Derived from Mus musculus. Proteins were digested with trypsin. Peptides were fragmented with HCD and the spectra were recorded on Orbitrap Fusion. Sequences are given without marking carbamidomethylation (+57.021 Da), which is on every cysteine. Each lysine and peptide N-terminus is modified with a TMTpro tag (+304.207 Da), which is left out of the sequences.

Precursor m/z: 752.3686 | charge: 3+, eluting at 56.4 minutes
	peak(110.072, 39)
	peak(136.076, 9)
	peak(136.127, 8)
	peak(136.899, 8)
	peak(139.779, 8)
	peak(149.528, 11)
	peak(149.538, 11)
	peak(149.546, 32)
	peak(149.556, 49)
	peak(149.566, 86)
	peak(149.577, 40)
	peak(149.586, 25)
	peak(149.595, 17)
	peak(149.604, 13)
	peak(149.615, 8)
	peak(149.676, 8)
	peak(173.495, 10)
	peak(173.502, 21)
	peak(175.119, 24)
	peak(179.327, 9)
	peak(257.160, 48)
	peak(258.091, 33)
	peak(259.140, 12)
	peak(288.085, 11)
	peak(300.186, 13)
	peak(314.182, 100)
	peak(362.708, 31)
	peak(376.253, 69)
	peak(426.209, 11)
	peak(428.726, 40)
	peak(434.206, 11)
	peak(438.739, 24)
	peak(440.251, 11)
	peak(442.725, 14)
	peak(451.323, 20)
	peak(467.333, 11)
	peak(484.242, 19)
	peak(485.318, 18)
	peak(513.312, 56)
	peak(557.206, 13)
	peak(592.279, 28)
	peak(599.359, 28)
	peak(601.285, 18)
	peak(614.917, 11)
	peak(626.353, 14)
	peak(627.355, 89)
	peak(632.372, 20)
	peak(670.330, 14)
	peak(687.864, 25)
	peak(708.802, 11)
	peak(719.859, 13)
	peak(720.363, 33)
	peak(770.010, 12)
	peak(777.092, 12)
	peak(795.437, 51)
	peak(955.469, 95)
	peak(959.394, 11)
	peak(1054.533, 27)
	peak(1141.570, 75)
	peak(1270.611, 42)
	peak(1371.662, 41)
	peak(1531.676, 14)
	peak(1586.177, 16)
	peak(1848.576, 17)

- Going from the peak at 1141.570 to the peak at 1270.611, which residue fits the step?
  Taking the difference yields 129.041, in agreement with glutamate (E), residue mass 129.043.

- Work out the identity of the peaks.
  y1+ +R 175.119, y6+ 632.372, y7+ +Y 795.437, y8+ +C 955.469, y9+ +V 1054.533, y10+ +S 1141.570, y11+ +E 1270.611, y12+ +T 1371.662, b1+ +A 376.253, b2+ +H 513.312, b2++ 257.160, b3+ +N 627.355, b3++ 314.182, b4++ +P 362.708, b5++ +C 442.725, b8++ +TES 601.285, y2-NH3+ 259.140, b5-NH3++ 434.206, b6-H2O++ 484.242, b8-H2O++ 592.279, a2+ 485.318, a3+ 599.359, internal PC 258.091, imm. H 110.072, imm. Y 136.076

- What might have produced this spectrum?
  AHNPCTESVCYSVAVTR
Match confidence: 99%
Alternative assignments: none

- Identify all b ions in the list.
  b1, b2, b3, b4, b5 and b8.